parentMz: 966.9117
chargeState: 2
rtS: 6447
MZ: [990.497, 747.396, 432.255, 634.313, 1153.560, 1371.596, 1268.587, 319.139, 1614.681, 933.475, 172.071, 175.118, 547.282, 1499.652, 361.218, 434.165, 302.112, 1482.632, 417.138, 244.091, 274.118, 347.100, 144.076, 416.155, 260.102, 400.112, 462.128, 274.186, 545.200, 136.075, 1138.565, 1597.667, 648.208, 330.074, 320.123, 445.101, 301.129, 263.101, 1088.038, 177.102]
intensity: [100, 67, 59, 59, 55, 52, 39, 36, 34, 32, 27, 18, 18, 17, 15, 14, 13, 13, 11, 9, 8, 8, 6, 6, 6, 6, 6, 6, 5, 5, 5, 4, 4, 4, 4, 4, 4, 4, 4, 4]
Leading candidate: NGFDQCDYGWLSDASVR (near certain)
PTMs: none; Neutral mass: 1931.809 Da
What each peak is: Imm-Y (136.075) | a2 (144.076) | b2 (172.071) | y1 (175.118) | DQ internal (244.091) | FD internal (263.101) | y2 (274.186) | b3-H2O (301.129) | b3-NH3 (302.112) | b3 (319.139) | GFD internal (320.123) | DQC internal (347.100) | y3 (361.218) | b4-H2O (416.155) | b4-NH3 (417.138) | y4 (432.255) | b4 (434.165) | DQCD internal (462.128) | b5-NH3 (545.200) | y5 (547.282) | y6 (634.313) | b6-NH3 (648.208) | y7 (747.396) | y8 (933.475) | y9 (990.497) | y10 (1153.560) | y11 (1268.587) | y12 (1371.596) | y13-NH3 (1482.632) | y13 (1499.652) | y14 (1614.681)

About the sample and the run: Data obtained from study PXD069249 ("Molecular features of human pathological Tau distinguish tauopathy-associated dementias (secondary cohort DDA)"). Sampled organism(s): Homo sapiens. Recorded for this sample: material: brain tissue, Brodmann area 39; extract: sarkosyl-insoluble fraction; clinical group: progressive supranuclear palsy. The proteins underwent trypsin digestion. Instrument and fragmentation method: Q Exactive HF, HCD.